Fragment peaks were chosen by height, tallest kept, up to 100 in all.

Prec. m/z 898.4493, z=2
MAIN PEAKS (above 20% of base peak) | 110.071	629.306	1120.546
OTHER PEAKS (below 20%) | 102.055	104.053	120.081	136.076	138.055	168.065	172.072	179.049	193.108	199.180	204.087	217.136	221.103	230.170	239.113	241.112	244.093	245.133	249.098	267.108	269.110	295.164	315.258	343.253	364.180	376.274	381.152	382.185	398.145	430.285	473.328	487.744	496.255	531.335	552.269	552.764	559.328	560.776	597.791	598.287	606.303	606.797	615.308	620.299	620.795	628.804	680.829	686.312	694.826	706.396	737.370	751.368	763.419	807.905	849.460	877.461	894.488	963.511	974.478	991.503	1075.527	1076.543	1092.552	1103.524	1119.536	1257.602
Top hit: [TMT6plex]-ISEFGNNEHMILY - 0.99
Mods: a TMT 6/10/11-plex tag on the N-terminus; Precursor error: +1.5 ppm; Share of listed intensity explained: 80%; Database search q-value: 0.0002; Measured neutral mass: 1794.884 Da; Peptide ends: one end was not made by the enzyme
Identified fragments: immonium E = 102.055 | immonium M = 104.053 | immonium H = 110.071 | immonium F = 120.081 | immonium Y = 136.076 | internal GN = 172.072 | internal MI-CO = 217.136 | intact tag = 230.170 | internal EH-CO = 239.113 | internal NE = 244.093 | internal MI = 245.133 | internal EH-H2O = 249.098 | internal EH = 267.108 | y2 = 295.164 | a1 = 315.258 | b1 = 343.253 | internal NEH = 381.152 | internal EHM = 398.145 | b2 = 430.285 | a3 = 531.335 | b3 = 559.328 | b9-H2O++ = 620.299 | b9-NH3++ = 620.795 | b9++ = 629.306 | b10-NH3++ = 686.312 | b10++ = 694.826 | b4 = 706.396 | b11++ = 751.368 | b5 = 763.419 | b12++ = 807.905 | a6 = 849.460 | b6 = 877.461 | a7 = 963.511 | b7-NH3 = 974.478 | b7 = 991.503 | a8 = 1092.552 | b8-NH3 = 1103.524 | b8 = 1120.546 | b9 = 1257.602

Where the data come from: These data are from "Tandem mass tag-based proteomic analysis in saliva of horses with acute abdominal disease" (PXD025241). In terms of species, the sample is from Equus caballus. Sample details: material: saliva; mixed conditions: acute abdominal disease and healthy horses with pooled internal standard. Digestion protease: trypsin. Instrument of acquisition: Q Exactive Plus.